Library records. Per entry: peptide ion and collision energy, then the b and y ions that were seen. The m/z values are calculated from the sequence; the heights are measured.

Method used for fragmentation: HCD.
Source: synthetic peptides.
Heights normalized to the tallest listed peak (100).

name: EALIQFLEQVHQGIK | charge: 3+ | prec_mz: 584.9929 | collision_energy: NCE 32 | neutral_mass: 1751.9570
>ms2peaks
[147.11, 25] (y1);
[201.09, 58] (b2);
[260.20, 4] (y2);
[291.67, 4] (y5^2+);
[314.17, 32] (b3);
[317.22, 23] (y3);
[405.24, 5] (y7^2+);
[427.26, 9] (b4);
[445.28, 30] (y4);
[469.76, 19] (y8^2+);
[526.30, 39] (y9^2+);
[582.34, 61] (y5);
[599.83, 79] (y10^2+);
[654.85, 100] (b11^2+);
[663.86, 51] (y11^2+);
[681.40, 35] (y6);
[720.40, 37] (y12^2+);
[776.95, 11] (y13^2+);
[809.46, 39] (y7);
[812.46, 4] (y14^2+);
[938.51, 67] (y8);
[1051.59, 42] (y9);
[1198.66, 32] (y10);
[1326.72, 4] (y11)

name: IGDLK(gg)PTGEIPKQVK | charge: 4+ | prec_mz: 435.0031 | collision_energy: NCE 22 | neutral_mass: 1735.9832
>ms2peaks
[171.11, 3] (b2);
[286.14, 7] (b3);
[321.18, 17] (b5^2+);
[356.74, 1] (y6^2+);
[366.22, 23] (y10^3+);
[399.22, 6] (b4);
[446.93, 4] (y11^3+);
[449.77, 3] (y8^2+);
[484.62, 4] (y12^3+);
[500.30, 8] (y9^2+);
[522.97, 4] (y13^3+);
[541.97, 17] (y14^3+);
[548.82, 100] (y10^2+);
[599.39, 5] (y5);
[641.36, 7] (b5);
[669.89, 1] (y11^2+);
[898.54, 2] (y8)

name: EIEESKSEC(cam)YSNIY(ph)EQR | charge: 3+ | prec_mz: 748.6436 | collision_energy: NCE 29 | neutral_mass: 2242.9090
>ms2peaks
[175.12, 10] (y1);
[243.13, 19] (b2);
[303.18, 11] (y2);
[394.67, 11] (y5^2+);
[432.22, 12] (y3);
[451.69, 11] (y6^2+);
[675.25, 100] (y4);
[788.33, 36] (y5);
[872.36, 21] (y13^2+);
[902.38, 38] (y6);
[936.88, 10] (y14^2+);
[971.38, 4] (b15^2+);
[989.41, 39] (y7);
[1001.40, 34] (y15^2+);
[1092.45, 4] (b9);
[1152.47, 13] (y8);
[1528.58, 5] (y11)

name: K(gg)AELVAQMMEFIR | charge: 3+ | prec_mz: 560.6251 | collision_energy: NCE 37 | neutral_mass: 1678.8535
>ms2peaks
[175.12, 29] (y1);
[278.66, 2] (b4^2+);
[288.20, 6] (y2);
[314.18, 10] (b2);
[328.19, 2] (b5^2+);
[348.18, 2] (y5^2+);
[363.71, 4] (b6^2+);
[435.27, 39] (y3);
[443.22, 21] (b3);
[556.31, 55] (b4);
[564.31, 67] (y4);
[655.38, 67] (b5);
[695.35, 100] (y5);
[726.41, 30] (b6);
[826.40, 91] (y6);
[854.47, 20] (b7);
[954.45, 26] (y7);
[985.51, 4] (b8);
[1025.49, 16] (y8)